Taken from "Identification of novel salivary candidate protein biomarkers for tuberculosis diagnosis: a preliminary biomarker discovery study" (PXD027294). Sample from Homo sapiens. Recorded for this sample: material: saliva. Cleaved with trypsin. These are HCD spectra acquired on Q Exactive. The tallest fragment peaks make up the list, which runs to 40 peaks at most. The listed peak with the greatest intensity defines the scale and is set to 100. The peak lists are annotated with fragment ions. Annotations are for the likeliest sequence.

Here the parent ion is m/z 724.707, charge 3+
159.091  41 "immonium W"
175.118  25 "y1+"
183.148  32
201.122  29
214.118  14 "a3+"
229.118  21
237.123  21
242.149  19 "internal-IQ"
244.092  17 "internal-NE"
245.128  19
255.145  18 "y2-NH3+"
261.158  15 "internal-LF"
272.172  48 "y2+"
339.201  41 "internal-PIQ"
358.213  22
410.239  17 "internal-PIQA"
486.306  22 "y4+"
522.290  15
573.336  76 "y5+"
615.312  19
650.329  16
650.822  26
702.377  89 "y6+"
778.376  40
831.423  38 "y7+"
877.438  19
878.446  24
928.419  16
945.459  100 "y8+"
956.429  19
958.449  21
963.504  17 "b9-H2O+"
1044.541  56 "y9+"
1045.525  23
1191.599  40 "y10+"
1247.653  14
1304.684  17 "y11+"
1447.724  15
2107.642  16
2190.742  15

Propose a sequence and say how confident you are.
GSPIQAWQLFVNEESTIPR - 99%

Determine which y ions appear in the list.
y1, y2, y4, y5, y6, y7, y8, y9, y10 and y11.